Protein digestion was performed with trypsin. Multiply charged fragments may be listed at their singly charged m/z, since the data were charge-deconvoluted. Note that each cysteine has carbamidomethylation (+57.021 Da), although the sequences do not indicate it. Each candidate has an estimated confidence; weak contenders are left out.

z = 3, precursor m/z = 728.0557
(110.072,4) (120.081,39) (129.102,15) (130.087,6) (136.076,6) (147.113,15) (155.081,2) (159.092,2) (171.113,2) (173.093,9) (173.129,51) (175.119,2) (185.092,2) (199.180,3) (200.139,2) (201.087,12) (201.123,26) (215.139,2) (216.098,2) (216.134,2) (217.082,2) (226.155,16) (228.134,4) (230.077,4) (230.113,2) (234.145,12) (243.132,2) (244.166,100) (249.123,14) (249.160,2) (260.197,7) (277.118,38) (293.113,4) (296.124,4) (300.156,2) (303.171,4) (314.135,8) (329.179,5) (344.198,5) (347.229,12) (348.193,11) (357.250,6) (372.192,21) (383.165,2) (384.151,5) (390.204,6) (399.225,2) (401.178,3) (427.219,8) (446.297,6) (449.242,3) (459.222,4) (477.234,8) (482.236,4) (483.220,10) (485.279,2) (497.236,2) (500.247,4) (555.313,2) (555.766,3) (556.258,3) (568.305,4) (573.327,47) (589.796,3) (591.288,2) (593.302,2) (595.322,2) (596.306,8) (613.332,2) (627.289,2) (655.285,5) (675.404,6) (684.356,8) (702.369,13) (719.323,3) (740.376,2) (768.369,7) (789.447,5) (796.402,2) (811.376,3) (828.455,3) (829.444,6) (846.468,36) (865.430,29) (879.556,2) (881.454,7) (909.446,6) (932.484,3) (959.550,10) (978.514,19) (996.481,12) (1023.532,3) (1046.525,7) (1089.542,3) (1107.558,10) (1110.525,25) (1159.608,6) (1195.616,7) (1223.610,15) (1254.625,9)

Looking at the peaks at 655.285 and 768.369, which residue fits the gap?
Spacing 113.084 -> leucine or isoleucine (L/I), residue mass 113.084.

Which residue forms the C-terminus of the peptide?
The residue is lysine (K).

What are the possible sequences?
AEVM(+15.99)AHLLDNLIGNTGAVISK (confident)

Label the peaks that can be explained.
147.113 is y1; 234.145 is y2; 347.229 is y3; 446.297 is y4; 675.404 is y7; 789.447 is y8; 846.468 is y9; 959.550 is y10; 201.087 is b2; 300.156 is b3; 655.285 is b6; 768.369 is b7; 881.454 is b8; 996.481 is b9; 1110.525 is b10; 555.766 is b10^2; 1223.610 is b11; 129.102 is y1-H2O; 130.087 is y1-NH3; 216.134 is y2-H2O; 215.139 is y4-NH3^2; 828.455 is y9-H2O; 829.444 is y9-NH3; 591.288 is b6-CH4SO; 932.484 is b9-CH4SO; 1046.525 is b10-CH4SO; 1159.608 is b11-CH4SO; 173.093 is a2; 627.289 is a6; 740.376 is a7; 1195.616 is a11; 228.134 is int GAV; 230.113 is int TGA; 329.179 is int TGAV; 110.072 is imm H

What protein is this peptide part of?
E3 ubiquitin-protein ligase listerin (LOC126912747, A0A9R0EBW1, Spodoptera frugiperda), residues 189 to 209; number of other genes with the same peptide: 1.

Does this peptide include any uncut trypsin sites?
No, none.